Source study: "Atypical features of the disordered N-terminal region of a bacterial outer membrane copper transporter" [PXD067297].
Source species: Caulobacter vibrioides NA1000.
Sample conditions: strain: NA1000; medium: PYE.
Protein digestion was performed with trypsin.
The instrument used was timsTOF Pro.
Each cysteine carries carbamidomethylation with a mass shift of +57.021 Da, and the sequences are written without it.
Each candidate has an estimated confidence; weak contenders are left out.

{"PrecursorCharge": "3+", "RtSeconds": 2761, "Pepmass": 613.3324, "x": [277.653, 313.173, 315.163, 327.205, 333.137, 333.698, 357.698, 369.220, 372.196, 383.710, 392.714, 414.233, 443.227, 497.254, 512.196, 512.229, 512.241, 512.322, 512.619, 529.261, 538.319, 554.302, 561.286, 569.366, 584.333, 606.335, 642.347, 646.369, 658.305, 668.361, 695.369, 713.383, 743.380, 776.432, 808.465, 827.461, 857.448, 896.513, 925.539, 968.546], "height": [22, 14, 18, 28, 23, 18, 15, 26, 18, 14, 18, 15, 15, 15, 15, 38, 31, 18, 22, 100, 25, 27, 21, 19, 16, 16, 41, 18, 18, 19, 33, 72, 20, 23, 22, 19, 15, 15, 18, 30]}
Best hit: AAIASPTTAAIIVEPVQGE
Confidence: 0.90
Calculated mass: 1836.9833 Da
Error: -4.3 ppm
Matched intensity: 37%
Protein: Acetylornithine aminotransferase 2 (argD2, Q9A652)
Precursor neutral mass: 1836.975 Da
Stretches of unproven order: A1-A4, P6-T8, A9-I11, I12-V13, P15-V16, Q17-E19
Matched peaks: 327.205 = b4+, 333.137 = y3+, 414.233 = b5+, 512.229 = y5-NH3+, 529.261 = y5+, 658.305 = y6+, 695.369 = b8-H2O+, 713.383 = b8+, 968.546 = b11+